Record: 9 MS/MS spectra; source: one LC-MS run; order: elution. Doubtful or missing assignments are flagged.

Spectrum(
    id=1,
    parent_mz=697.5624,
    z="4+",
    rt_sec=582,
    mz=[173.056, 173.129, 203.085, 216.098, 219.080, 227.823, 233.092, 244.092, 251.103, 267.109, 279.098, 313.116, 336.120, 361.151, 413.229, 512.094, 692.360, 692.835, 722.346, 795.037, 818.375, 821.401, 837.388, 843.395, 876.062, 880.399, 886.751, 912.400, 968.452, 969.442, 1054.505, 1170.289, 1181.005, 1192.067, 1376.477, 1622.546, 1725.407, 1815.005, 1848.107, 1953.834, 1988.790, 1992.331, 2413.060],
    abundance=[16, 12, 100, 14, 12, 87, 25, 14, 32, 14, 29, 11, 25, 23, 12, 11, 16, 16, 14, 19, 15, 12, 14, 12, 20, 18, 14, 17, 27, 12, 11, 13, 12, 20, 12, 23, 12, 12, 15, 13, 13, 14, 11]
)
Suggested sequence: YDGASMVQLHETVDDGTGTMKM(ox)QEK (confidence 30%); or YDGASMVQLHETVDDGTGTM(ox)KMQEK (confidence 25%); or another sequence or form (confidence 45%)
The site of the modification is ambiguous.
Annotated peaks, assuming the first: 251.10 = a2, 279.10 = b2, 968.45 = y8, 336.12 = b3

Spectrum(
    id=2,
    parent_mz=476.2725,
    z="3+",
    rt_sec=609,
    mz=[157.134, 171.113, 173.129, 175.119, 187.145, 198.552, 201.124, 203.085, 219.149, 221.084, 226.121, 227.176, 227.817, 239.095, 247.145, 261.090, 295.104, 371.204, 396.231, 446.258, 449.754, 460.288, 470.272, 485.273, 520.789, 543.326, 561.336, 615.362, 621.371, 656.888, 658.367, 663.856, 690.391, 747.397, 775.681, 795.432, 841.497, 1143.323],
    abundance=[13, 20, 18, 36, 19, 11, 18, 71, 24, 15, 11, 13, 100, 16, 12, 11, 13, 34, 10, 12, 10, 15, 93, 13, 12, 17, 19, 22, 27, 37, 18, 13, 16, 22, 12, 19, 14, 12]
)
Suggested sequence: RVDVPLDATTLAR (confidence 99%)
Annotated peaks: 470.27 = b4, 175.12 = y1, 371.20 = b3, 747.40 = y7, 561.34 = y5, 795.43 = b7, 543.33 = y5-H2O, 460.29 = y4

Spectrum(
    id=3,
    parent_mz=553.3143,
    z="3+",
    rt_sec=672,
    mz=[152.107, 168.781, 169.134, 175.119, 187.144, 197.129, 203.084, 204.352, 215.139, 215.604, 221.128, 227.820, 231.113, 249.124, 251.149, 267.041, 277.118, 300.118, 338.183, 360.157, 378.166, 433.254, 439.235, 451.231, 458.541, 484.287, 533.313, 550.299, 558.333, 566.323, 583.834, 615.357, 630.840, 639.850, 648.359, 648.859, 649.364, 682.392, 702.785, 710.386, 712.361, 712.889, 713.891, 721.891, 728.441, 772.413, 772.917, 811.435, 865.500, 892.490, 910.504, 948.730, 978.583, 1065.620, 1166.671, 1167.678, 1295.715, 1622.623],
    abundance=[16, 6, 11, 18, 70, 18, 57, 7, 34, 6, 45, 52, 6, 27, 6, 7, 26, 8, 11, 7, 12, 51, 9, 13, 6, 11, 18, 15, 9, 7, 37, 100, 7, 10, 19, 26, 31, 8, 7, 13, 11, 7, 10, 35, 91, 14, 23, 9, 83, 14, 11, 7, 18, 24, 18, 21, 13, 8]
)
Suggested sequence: LVRDPELSVVVFER (confidence 90%)
Annotated peaks: 649.36 = y5, 772.92 = y13 2+, 175.12 = y1, 550.30 = y4, 892.49 = b8-H2O, 451.23 = y3, 710.39 = b6, 484.29 = b4, 910.50 = b8, 682.39 = a6
Probable co-eluting peptide: LTFETSLHLGNGIVR (3+), giving 215.14 = b2, 558.33 = y5, 615.36 = y6, 728.44 = y7, 865.50 = y8, 978.58 = y9, 1065.62 = y10, 1166.67 = y11, 1295.72 = y12

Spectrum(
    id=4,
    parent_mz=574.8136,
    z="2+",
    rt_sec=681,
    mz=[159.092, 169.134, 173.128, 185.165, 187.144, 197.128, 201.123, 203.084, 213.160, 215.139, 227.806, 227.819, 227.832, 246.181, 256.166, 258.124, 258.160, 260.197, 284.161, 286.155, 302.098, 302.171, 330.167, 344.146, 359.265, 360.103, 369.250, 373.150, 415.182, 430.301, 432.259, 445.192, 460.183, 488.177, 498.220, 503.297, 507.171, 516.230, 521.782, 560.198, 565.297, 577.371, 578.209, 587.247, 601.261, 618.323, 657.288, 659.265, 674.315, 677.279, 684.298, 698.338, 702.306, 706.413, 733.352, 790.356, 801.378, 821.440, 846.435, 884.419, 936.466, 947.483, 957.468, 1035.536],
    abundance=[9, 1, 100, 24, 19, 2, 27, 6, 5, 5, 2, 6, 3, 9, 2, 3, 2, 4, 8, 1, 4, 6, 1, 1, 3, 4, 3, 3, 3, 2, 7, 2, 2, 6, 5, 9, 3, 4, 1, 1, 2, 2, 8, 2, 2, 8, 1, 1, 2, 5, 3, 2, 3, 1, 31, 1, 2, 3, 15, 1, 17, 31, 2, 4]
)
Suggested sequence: LVDDEFAVLK (confidence 90%)
Annotated peaks: 185.17 = a2, 936.47 = y8, 213.16 = b2, 1035.54 = y9, 260.20 = y2, 359.27 = y3, 821.44 = y7, 430.30 = y4, 577.37 = y5, 706.41 = y6, 790.36 = b7

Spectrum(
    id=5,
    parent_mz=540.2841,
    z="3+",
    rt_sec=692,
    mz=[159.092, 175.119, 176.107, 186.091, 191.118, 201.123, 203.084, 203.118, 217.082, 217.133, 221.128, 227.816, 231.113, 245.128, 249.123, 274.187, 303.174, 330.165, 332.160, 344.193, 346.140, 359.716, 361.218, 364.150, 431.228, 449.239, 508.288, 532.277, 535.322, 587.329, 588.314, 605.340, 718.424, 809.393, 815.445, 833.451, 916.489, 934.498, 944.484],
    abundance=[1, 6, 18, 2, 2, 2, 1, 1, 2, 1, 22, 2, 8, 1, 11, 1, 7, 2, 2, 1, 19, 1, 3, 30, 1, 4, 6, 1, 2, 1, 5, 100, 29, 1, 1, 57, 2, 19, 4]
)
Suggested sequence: AFGHPIADFQGIAFK (confidence 60%); or another sequence or form (confidence 40%)
Annotated peaks: 535.32 = y5, 191.12 = a2, 809.39 = b8

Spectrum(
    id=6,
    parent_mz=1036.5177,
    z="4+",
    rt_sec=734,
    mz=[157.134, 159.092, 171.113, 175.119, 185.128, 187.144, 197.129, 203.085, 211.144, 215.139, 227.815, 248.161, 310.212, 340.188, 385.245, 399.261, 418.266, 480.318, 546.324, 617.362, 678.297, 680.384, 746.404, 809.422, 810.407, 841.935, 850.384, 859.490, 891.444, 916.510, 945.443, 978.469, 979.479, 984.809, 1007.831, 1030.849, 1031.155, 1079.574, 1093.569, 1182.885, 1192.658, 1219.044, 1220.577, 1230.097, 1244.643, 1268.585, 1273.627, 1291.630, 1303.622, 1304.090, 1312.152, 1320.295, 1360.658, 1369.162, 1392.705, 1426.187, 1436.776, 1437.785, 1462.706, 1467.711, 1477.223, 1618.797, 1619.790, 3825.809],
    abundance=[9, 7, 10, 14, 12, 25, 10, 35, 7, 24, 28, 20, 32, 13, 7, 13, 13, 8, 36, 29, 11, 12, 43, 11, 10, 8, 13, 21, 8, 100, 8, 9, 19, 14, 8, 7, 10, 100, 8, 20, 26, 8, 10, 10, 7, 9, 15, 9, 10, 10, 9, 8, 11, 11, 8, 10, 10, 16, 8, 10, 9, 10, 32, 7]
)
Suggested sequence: LTIAVNNDSPAKTIEDLKTM(ox)GDDYNNTLYGIEAGAGLTK (confidence 90%)
Annotated peaks: 916.51 = y10, 1079.57 = y11, 746.40 = y8, 546.32 = y6, 310.21 = b3-H2O, 617.36 = y7, 1192.66 = y12, 187.14 = a2, 215.14 = b2, 859.49 = y9, 248.16 = y2, 418.27 = y4, 399.26 = b4, 185.13 = int. IA, 197.13 = b2-H2O, 1230.10 = b23 2+, 171.11 = int. AV, 157.13 = int. IA-CO, 841.94 = b16 2+, 480.32 = b5-H2O, 891.44 = y17-H2O 2+, 385.25 = int. TIAV

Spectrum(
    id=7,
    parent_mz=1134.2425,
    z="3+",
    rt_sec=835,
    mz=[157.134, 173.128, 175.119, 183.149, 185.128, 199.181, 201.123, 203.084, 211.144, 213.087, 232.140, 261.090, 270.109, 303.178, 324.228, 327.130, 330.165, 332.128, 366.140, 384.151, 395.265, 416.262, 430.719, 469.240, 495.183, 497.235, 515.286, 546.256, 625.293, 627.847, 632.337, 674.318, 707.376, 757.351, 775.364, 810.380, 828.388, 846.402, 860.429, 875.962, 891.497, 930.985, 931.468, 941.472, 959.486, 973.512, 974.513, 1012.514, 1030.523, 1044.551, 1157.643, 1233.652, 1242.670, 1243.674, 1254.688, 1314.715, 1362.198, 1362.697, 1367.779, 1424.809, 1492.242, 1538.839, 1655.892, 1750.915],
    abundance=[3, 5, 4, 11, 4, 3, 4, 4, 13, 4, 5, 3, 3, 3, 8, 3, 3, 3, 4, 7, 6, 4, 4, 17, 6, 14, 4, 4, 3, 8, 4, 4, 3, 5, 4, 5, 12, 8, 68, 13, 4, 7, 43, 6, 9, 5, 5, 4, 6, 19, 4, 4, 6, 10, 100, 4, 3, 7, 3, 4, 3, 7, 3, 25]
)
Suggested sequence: ALMEAGTTAIAYETVQPDGGGLPLLAPMSEIAGR (confidence 99%)
Annotated peaks: 1254.69 = y12, 860.43 = y8, 931.47 = y9, 1750.92 = y18, 1044.55 = y10, 497.24 = int. PDGGGL, 875.96 = y18 2+, 211.14 = int. LP, 828.39 = b9-H2O, 183.15 = int. LP-CO, 959.49 = b10, 627.85 = y12 2+, 324.23 = int. LPL, 846.40 = b9, 930.99 = y19-H2O 2+, 1538.84 = y16, 384.15 = int. PDGGG, 1030.52 = b11, 395.27 = int. PLLA, 941.47 = b10-H2O, 757.35 = b8-H2O, 232.14 = y2, 173.13 = int. TV-CO, 1012.51 = b11-H2O, 674.32 = b7, 775.36 = b8, 632.34 = y6, 201.12 = int. TV, 185.13 = b2, 1157.64 = y11, 416.26 = y4, 213.09 = int. PD, 430.72 = y8 2+, 175.12 = y1, 1367.78 = y13, 270.11 = int. PDG, 332.13 = int. MEA, 330.17 = int. ETV, 157.13 = a2, 303.18 = y3, 261.09 = int. ME, 327.13 = int. PDGG

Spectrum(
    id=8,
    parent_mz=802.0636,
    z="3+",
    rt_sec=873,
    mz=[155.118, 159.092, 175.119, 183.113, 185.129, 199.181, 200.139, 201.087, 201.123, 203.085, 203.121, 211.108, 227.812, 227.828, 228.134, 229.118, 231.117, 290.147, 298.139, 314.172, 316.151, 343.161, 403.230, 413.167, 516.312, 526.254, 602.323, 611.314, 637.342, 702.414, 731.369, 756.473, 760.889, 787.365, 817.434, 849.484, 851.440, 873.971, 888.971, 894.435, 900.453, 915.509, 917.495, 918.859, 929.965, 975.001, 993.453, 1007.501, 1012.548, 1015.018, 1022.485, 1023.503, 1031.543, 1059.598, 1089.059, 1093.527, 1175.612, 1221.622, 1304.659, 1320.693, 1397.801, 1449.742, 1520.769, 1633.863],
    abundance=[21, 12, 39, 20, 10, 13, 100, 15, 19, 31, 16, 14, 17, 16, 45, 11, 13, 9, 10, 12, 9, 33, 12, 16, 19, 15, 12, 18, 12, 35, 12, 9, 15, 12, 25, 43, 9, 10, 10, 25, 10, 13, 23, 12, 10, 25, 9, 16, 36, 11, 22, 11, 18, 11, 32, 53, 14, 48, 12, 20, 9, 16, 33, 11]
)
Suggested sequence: VMIAEGADIAEEYYFSVLLDR (confidence 99%)
Annotated peaks: 849.48 = y7, 175.12 = y1, 1012.55 = y8, 702.41 = y6, 1022.49 = y18-NH3 2+, 516.31 = y4, 203.12 = a2, 1175.61 = y9, 231.12 = b2, 1304.66 = y10, 314.17 = int. IAE, 787.37 = b8, 403.23 = y3, 900.45 = b9, 290.15 = y2
Probable co-eluting peptide: NLDLDSIIAEVKAQYEEIANR (3+), giving 228.13 = b2, 343.16 = b3, 602.32 = y5, 731.37 = y6, 894.44 = y7, 1093.53 = y9, 1221.62 = y10, 1320.69 = y11, 1449.74 = y12, 1520.77 = y13, 1633.86 = y14

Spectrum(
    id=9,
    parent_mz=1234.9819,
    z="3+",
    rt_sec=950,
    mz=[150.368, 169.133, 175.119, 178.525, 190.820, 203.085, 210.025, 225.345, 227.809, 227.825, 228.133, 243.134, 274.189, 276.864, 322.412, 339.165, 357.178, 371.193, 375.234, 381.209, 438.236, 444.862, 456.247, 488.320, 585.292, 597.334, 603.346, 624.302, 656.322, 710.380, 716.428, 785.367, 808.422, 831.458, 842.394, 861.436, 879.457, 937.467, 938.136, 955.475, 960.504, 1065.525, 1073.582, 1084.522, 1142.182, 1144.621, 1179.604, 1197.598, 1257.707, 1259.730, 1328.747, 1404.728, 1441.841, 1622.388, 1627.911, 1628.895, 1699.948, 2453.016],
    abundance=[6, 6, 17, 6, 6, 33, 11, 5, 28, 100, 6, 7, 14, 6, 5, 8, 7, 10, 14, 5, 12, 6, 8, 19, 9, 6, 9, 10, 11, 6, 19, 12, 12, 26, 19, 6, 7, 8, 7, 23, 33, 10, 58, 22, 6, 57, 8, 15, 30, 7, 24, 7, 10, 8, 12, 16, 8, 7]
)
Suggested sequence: ELNVEAEGIEIGPSPVDAALAADLALAIEDLDLTVR (confidence 99%)
Annotated peaks: 1073.58 = y9, 1144.62 = y10, 960.50 = y8, 1257.71 = y11, 831.46 = y7, 1328.75 = y12, 955.48 = b9, 1084.52 = b10, 488.32 = y4, 716.43 = y6, 842.39 = b8, 175.12 = y1, 1197.60 = b11, 274.19 = y2, 375.23 = y3, 1627.91 = y15, 438.24 = b4-H2O, 785.37 = b7, 656.32 = b6, 1441.84 = y13, 371.19 = int. AEGI, 603.35 = y5, 585.29 = b5, 1179.60 = b11-H2O, 339.17 = b3-H2O, 937.47 = b9-H2O, 456.25 = b4, 243.13 = b2, 357.18 = b3, 228.13 = int. LN

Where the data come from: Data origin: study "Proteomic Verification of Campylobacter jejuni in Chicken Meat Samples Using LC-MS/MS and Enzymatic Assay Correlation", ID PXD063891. Bacterial colonies isolated from retail chicken meat, screened with a chromogenic hippuricase assay for Campylobacter jejuni, were analysed by shotgun proteomics to verify species identity. Isolates with both positive and negative enzymatic results were included. Colonies lysed in urea or SDS loading buffer with heat, short SDS-PAGE stacking into one band, in-gel trypsin digestion, desalting; nanoLC C18 20-min gradient, Orbitrap Exploris 240 positive mode DDA. The proteins underwent trypsin digestion. Instrument used: Orbitrap Exploris 240.